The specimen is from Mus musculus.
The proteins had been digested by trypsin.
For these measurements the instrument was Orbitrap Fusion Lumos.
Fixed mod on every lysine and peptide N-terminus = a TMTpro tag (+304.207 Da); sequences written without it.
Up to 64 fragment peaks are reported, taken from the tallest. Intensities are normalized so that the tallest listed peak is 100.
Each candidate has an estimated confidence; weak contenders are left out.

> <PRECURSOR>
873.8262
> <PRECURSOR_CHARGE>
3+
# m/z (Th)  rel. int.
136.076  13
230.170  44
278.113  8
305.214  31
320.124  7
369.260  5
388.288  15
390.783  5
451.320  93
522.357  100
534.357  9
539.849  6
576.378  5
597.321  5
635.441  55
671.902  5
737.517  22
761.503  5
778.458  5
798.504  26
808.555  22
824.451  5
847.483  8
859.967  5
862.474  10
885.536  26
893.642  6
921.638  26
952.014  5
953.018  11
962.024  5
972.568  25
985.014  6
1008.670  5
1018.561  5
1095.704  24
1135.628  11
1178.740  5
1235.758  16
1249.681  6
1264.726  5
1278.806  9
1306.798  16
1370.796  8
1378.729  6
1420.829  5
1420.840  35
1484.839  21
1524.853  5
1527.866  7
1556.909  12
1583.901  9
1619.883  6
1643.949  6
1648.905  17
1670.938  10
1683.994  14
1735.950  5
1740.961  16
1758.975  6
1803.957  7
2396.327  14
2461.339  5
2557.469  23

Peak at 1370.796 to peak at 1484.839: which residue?
It works out to 114.043, which fits asparagine (N) (residue mass 114.043).

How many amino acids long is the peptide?
Peptide length = 16 residues.

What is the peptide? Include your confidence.
KALSSM[Oxidation]GANYSSYLAK
Match confidence: confident

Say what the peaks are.
imm Y: 136.08
NY internal: 278.11
cleaved tag: 305.21
b1++: 369.26
y1: 451.32
y2: 522.36
y3: 635.44
b1: 737.52
y4: 798.50
b2: 808.56
b10++: 824.45
y5: 885.54
a3: 893.64
b3: 921.64
y6: 972.57
b4: 1008.67
b5: 1095.70
y7: 1135.63
b6-CH4SO: 1178.74
b7-CH4SO: 1235.76
y8: 1249.68
b8-CH4SO: 1306.80
b8: 1370.80
b9-CH4SO: 1420.84
b9: 1484.84
b10-CH4SO: 1583.90
b11-CH4SO: 1670.94
b12-H2O: 1803.96

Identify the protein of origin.
Troponin T, fast skeletal muscle (Tnnt3, Q9QZ47), residues 159 to 174.

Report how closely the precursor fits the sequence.
Calculation gives m/z 873.8259, hence an error of +0.3 ppm.

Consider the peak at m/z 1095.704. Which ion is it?
Peak m/z 1095.704 -> b5: the first 5 residues (KALSS), charge 1+.